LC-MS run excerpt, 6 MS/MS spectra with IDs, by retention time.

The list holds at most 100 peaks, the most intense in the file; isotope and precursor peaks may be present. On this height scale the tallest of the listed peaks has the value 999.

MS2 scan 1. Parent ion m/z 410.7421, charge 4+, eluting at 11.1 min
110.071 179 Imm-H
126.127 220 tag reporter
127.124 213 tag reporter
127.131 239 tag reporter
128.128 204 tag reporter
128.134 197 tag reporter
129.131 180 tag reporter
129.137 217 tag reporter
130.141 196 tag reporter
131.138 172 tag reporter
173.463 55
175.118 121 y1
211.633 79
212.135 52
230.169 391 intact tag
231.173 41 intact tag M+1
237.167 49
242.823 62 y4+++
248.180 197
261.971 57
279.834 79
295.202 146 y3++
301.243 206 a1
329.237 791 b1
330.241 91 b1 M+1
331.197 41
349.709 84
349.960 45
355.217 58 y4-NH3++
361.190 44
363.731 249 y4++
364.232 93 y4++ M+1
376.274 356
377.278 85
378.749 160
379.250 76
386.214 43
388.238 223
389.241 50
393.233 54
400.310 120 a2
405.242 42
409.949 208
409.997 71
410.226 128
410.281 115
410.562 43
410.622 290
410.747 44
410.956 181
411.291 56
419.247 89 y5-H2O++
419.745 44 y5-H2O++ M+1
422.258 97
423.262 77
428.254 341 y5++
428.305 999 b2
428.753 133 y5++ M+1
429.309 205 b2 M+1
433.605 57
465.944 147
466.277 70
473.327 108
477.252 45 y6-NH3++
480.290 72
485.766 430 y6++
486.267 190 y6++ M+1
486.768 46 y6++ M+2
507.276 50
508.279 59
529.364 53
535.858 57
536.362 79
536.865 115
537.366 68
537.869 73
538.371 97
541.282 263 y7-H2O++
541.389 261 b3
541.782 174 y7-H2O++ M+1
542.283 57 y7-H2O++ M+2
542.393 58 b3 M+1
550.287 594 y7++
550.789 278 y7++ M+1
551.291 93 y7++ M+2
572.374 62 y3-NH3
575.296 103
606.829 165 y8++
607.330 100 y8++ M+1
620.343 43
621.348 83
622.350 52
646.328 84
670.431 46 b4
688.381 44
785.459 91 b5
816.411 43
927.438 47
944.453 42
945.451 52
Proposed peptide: (tmt)-VVLEDEHGK(tmt)R (near certain, 99%)
Mods: a TMT 6/10/11-plex tag on the N-terminus and a TMT 6/10/11-plex tag on K9 | Molecular formula: C66[13C]8H124N18[15N]2O21 | Calculated monoisotopic mass: 1638.9459 Da | Error: -4.0 ppm | Backbone bonds with an ion: 8 of 9 | From protein: Peptidyl-prolyl cis-trans isomerase-like 2 (CTHT_0070810, G0SFH2)

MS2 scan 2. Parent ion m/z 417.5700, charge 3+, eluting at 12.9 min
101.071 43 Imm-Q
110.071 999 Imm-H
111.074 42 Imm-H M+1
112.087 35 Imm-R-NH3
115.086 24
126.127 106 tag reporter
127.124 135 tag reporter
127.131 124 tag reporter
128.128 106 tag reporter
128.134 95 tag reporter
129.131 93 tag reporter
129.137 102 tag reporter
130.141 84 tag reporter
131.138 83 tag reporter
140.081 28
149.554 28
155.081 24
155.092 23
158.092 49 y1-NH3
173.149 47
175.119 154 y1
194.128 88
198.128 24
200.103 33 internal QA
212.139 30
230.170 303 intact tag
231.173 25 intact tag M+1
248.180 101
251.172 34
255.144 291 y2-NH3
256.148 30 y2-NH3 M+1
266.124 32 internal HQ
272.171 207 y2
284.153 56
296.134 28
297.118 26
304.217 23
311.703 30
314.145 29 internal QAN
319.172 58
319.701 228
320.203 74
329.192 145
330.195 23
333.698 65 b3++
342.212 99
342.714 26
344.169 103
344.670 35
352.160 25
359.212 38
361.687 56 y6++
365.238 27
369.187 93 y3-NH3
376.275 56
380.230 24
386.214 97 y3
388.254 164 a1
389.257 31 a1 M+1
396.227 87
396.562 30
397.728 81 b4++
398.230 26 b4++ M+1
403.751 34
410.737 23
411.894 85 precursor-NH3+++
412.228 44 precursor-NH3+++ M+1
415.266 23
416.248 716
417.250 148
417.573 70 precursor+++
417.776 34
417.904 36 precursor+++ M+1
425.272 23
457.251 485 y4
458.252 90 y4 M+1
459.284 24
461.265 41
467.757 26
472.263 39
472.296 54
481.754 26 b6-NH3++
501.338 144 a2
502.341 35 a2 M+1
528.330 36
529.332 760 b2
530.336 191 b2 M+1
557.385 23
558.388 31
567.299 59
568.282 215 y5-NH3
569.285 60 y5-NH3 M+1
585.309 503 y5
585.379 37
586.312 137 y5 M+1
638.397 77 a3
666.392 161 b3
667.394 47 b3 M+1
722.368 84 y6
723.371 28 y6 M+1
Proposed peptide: (tmt)-WLHQANPR (near certain, 99%)
Mods: a TMT 6/10/11-plex tag on the N-terminus | Molecular formula: C54[13C]4H88N17[15N]O13 | Calculated monoisotopic mass: 1249.6883 Da | Error: -0.1 ppm | Backbone bonds with an ion: 6 of 7 | From protein: Alpha-1,4 glucan phosphorylase (CTHT_0039120, G0S3W5)

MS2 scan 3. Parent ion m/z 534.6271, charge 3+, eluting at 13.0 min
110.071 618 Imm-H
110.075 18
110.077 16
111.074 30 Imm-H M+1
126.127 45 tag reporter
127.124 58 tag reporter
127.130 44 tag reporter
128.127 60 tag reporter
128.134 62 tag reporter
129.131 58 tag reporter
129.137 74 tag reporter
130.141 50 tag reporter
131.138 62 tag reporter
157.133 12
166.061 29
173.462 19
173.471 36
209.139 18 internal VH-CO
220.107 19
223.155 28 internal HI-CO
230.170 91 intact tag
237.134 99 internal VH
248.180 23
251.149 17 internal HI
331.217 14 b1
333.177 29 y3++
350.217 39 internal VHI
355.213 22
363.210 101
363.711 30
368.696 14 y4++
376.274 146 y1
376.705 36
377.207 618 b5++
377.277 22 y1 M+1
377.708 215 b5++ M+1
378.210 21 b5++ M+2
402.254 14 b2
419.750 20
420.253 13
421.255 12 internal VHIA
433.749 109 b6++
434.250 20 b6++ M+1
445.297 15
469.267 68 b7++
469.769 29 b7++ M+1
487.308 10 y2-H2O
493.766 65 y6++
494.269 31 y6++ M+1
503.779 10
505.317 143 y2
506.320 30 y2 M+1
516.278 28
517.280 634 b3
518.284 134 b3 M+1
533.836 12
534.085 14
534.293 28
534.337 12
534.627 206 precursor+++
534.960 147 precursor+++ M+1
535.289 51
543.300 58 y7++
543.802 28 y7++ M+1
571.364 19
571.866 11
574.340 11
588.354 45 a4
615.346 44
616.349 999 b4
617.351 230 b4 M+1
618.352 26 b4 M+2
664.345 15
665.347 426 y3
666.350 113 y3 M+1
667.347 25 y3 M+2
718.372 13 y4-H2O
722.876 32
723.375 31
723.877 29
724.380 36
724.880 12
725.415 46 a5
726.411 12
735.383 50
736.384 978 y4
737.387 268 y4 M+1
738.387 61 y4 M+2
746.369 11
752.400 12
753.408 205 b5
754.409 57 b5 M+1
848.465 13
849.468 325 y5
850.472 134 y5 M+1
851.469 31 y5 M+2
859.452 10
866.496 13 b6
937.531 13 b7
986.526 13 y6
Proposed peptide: (tmt)-TADVHIAC(cam)EK(tmt) (near certain, 99%)
Mods: a TMT 6/10/11-plex tag on the N-terminus, carbamidomethylation on C8 and a TMT 6/10/11-plex tag on K10 | Molecular formula: C63[13C]8H118N16[15N]2O21S | Calculated monoisotopic mass: 1600.8649 Da | Error: -3.4 ppm | Backbone bonds with an ion: 9 of 9 | From protein: Sulfite reductase [NADPH] subunit beta (CTHT_0039450, G0S4A2)

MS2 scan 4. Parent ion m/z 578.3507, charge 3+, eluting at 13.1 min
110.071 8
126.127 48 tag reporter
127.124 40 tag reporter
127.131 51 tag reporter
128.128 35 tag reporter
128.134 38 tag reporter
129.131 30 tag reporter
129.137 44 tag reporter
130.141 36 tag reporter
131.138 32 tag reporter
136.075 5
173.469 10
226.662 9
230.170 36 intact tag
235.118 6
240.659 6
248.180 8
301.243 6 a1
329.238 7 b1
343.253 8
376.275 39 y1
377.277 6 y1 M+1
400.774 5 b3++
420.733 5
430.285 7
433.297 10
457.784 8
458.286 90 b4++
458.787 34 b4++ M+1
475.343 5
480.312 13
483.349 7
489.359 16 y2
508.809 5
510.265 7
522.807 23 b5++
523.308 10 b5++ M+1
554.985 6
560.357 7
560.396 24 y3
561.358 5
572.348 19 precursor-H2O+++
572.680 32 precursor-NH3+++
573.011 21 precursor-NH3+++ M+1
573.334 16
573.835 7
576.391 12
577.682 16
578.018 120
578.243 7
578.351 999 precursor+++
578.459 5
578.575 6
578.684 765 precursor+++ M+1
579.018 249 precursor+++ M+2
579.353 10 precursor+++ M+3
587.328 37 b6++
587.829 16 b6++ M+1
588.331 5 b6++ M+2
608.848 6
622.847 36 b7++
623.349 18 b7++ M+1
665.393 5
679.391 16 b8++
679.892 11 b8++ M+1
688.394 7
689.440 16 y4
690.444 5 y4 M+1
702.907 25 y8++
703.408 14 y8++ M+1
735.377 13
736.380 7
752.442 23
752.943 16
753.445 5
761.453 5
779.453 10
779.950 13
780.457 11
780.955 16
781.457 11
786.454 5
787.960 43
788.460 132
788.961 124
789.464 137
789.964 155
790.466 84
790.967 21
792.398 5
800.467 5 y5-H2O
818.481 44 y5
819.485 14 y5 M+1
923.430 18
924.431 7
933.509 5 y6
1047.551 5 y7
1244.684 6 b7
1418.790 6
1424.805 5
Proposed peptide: (tmt)-VK(tmt)NDEEAIK(tmt) (near certain, 99%)
Mods: a TMT 6/10/11-plex tag on the N-terminus, a TMT 6/10/11-plex tag on K2 and a TMT 6/10/11-plex tag on K9 | Molecular formula: C68[13C]12H136N15[15N]3O23 | Calculated monoisotopic mass: 1732.0339 Da | Error: -2.1 ppm | Backbone bonds with an ion: 8 of 8 | From protein: aldehyde dehydrogenase (NAD(+)) (CTHT_0031090, G0S486)

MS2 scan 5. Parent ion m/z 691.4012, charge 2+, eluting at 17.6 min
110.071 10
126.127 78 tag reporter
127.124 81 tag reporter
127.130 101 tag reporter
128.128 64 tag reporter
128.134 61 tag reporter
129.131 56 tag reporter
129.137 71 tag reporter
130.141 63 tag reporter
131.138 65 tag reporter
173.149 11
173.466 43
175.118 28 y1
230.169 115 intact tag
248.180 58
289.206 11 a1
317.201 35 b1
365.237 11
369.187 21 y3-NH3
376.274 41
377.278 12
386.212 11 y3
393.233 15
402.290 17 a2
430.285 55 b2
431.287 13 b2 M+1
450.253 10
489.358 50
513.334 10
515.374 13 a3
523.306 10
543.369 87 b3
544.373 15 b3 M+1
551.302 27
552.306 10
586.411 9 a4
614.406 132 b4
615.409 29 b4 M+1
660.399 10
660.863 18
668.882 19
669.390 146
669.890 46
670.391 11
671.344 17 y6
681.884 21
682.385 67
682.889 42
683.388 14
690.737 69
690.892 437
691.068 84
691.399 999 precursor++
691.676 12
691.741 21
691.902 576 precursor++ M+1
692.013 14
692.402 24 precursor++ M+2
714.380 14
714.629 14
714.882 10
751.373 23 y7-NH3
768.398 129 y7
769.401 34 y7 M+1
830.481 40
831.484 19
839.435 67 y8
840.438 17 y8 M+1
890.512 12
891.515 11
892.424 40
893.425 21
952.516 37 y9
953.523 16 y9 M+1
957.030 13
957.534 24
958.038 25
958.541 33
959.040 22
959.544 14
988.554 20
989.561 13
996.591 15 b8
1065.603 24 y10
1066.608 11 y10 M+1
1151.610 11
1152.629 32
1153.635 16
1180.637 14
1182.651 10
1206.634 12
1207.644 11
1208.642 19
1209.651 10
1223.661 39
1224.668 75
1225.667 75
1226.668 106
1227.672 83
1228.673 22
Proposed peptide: (tmt)-SLLAPPSTPNR (near certain, 99%)
Mods: a TMT 6/10/11-plex tag on the N-terminus | Molecular formula: C58[13C]4H105N16[15N]O18 | Calculated monoisotopic mass: 1380.7928 Da | Error: -3.6 ppm | Backbone bonds with an ion: 7 of 10 | From protein: Bacteriophage T5 Orf172 DNA-binding domain-containing protein (CTHT_0068700, G0SH50)

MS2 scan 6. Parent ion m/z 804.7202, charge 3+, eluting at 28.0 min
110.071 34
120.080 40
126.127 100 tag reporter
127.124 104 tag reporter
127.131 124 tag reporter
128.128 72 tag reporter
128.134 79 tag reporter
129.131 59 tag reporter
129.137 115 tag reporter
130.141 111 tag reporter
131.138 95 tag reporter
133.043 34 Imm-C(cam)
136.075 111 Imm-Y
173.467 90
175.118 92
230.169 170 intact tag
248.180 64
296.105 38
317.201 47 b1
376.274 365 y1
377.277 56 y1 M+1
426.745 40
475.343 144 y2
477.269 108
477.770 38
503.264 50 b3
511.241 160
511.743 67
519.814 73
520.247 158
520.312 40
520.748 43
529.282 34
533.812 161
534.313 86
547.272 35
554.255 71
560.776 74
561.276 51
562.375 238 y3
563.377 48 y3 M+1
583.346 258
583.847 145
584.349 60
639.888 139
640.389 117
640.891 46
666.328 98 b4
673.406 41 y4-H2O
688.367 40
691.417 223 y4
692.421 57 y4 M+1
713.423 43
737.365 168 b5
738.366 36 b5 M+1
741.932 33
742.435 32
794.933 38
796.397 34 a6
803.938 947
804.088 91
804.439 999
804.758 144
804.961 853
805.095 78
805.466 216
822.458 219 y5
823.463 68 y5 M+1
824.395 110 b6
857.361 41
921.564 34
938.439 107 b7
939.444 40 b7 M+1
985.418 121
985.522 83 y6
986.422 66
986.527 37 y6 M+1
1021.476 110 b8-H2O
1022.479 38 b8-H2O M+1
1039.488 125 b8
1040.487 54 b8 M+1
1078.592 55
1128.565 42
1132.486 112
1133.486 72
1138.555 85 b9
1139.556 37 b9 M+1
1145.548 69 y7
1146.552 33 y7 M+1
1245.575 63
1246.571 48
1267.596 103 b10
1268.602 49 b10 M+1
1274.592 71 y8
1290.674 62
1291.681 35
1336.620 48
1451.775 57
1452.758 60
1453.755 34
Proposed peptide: (tmt)-SGEYASNTVEC(cam)YMESVK(tmt) (near certain, 99%)
Mods: a TMT 6/10/11-plex tag on the N-terminus, carbamidomethylation on C11 and a TMT 6/10/11-plex tag on K17 | Molecular formula: C97[13C]8H164N22[15N]2O36S2 | Calculated monoisotopic mass: 2411.1391 Da | Error: -0.1 ppm | Backbone bonds with an ion: 15 of 16 | From protein: Cns1/TTC4 wheel domain-containing protein (CTHT_0038690, G0S8N2)

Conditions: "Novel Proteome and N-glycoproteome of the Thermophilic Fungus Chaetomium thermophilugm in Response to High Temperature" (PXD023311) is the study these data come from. Origin (species): Thermochaetoides thermophila. The sample: strain: CGMCC 3.17990; material: mycelium; medium: CCM medium; time: 3 days growth; temperature: 30, 50 and 55 °C mixed in one TMT set; fraction: 12. Digestion of the proteins employed trypsin. Acquired on Q Exactive Plus with HCD.